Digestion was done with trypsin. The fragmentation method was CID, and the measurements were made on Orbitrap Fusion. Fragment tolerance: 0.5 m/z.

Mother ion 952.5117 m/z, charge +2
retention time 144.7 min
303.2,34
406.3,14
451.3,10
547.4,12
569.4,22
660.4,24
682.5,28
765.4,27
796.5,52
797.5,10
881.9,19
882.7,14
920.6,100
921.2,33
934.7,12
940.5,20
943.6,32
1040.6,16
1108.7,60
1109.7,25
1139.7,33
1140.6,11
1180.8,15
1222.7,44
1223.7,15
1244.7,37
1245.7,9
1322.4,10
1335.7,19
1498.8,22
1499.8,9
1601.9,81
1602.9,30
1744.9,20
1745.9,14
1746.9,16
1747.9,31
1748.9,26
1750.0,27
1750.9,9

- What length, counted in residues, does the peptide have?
  13 residues.

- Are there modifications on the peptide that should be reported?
  Yes, namely a TMTpro tag on the N-terminus.

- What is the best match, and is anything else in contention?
  [TMTpro]-TYINPFVSFIDQR 0.85; alternatively [TMTpro]-TYINPFVSFLDQR 0.15
I/L variants: identical fragment masses.

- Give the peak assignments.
  b11 1601.9
y9 1108.7
b4 796.5
y10 1222.7
y2 303.2
b7 1139.7
precursor-H2O++ 943.6
b11 isotope 1602.9
b3 682.5
y6 765.4
y9 isotope 1109.7
y5-H2O 660.4
b2 569.4
y12 1498.8
y11 1335.7
b6 1040.6
y10 isotope 1223.7
b1 406.3
b7 isotope 1140.6
b4 isotope 797.5
y12 isotope 1499.8

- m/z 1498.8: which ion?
  m/z 1498.8 represents y12, namely the last 12 residues (YINPFVSFIDQR), charge 1+.

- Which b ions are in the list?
  b1, b2, b3, b4, b6, b7 and b11.

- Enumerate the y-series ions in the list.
  y2, y6, y9, y10, y11 and y12.